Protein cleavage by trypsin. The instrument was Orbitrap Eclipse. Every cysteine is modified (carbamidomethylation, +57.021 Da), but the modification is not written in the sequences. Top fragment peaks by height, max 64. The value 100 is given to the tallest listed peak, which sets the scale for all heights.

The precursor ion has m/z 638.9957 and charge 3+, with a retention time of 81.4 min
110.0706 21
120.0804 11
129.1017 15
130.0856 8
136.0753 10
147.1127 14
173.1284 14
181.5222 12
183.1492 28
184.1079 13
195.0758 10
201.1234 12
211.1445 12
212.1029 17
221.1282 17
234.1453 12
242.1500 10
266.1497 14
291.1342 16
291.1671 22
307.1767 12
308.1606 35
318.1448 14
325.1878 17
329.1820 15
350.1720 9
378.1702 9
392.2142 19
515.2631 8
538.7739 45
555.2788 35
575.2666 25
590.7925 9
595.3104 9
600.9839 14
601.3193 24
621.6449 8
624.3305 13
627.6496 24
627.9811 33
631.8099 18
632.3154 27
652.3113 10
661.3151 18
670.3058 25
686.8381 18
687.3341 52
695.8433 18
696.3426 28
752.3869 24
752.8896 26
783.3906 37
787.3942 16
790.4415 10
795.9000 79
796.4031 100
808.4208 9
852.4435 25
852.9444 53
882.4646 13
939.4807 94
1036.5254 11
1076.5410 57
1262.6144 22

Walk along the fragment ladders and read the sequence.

The precursor appears at m/z 638.9957 with charge 3+; its neutral mass is 1913.965 Da.

y series from the C-terminal end, starting value H2O + H+ (19.018):
y1 147.1127: +128.0949 = K
y2 234.1453: +87.0326 = S
y3 291.1671: +57.0218 = G
y4 392.2142: +101.0471 = T
y5 555.2788: +163.0646 = Y
y6 670.3058: +115.0270 = D
y7 783.3906: +113.0848 = L/I
y8 882.4646: +99.0740 = V
y9 939.4807: +57.0161 = G
y10 1076.5410: +137.0603 = H
y11 1262.6144: +186.0734 = W
From the final y ion to the whole peptide (MH+): 652.36 = a gap that this step does not resolve

b ladder from the N-terminus, baseline proton = 1.007:
b2 212.1029: +211.0956 = tentatively N + P, order unknown
b3 325.1878: +113.0849 = L/I

Across the two ladders, b 325.1878 to the complement of y 1262.6144: 328.18 = a gap that this step does not resolve

The steps fix [211.0956 Da]L[328.18 Da]WHGVLDYTGSK, where a mass stands for residues that they leave open. Any L could be I.

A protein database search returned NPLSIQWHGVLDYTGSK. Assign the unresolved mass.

- NP: calculated 211.096, observed 211.0956
- SIQ: calculated 328.175, observed 328.18
Peptide mass: 1913.964 Da (calculated).

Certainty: confident, 99%
Identified fragments: 147.1127 y1 | 234.1453 y2 | 291.1671 y3 | 392.2142 y4 | 555.2788 y5 | 670.3058 y6 | 783.3906 y7 | 882.4646 y8 | 939.4807 y9 | 1076.5410 y10 | 538.7739 y10²⁺ | 1262.6144 y11 | 631.8099 y11²⁺ | 695.8433 y12²⁺ | 752.3869 y13²⁺ | 795.9000 y14²⁺ | 852.4435 y15²⁺ | 600.9839 y16³⁺ | 212.1029 b2 | 325.1878 b3 | 129.1017 y1-H2O | 130.0856 y1-NH3 | 686.8381 y12-H2O²⁺ | 687.3341 y12-NH3²⁺ | 787.3942 y14-NH3²⁺ | 195.0758 b2-NH3 | 307.1767 b3-H2O | 308.1606 b3-NH3 | 184.1079 a2 | 173.1284 internal LS-CO | 183.1492 internal PL-CO | 201.1234 internal LS | 211.1445 internal PL | 242.1500 internal IQ | 329.1820 internal SIQ | 515.2631 internal SIQW | 110.0706 imm(H) | 136.0753 imm(Y) | 601.3193 y16³⁺ isotope | 632.3154 y11²⁺ isotope | 696.3426 y12²⁺ isotope | 752.8896 y13²⁺ isotope | 796.4031 y14²⁺ isotope